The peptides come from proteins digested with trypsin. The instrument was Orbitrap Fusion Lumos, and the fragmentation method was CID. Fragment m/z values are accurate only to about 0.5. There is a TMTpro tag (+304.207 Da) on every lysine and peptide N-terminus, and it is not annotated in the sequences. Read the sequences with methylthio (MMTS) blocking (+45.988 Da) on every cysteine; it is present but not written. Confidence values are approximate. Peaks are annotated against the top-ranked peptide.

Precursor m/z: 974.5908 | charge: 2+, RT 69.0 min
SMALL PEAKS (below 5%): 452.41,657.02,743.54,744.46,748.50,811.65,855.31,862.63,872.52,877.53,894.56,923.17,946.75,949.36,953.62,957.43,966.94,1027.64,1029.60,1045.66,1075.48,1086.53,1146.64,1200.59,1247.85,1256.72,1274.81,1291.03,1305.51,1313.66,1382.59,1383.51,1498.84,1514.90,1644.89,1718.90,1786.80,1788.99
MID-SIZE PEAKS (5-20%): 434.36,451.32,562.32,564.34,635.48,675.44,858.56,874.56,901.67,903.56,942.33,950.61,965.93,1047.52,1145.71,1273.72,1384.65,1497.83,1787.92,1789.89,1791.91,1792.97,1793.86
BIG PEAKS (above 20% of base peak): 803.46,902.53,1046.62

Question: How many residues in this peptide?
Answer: It contains 12 residues.

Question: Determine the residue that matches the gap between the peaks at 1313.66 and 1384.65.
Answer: The step is 70.99; alanine (A) has residue mass 71.04 and matches it.

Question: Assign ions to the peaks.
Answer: 451.32 (y1 +K), 564.34 (y2 +L), 635.48 (y3 +A), 748.50 (y4 +L), 862.63 (y5 +N), 1046.62 (y7 +PS), 1145.71 (y8 +V), 1273.72 (y9 +Q), 1514.90 (y11 +QI), 562.32 (b2 +EQ), 675.44 (b3 +I), 803.46 (b4 +Q), 902.53 (b5 +V), 1086.53 (b7 +PS), 1200.59 (b8 +N), 1313.66 (b9 +L), 1384.65 (b10 +A), 1497.83 (b11 +L), 1029.60 (y7-NH3), 1256.72 (y9-NH3), 874.56 (a5), 452.41 (y1 iso1), 903.56 (b5 iso1), 1047.52 (y7 iso1), 1146.64 (y8 iso1), 1274.81 (y9 iso1), 1498.84 (b11 iso1)

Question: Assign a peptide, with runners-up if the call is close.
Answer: EQIQVPSNLALK (secure, 99%)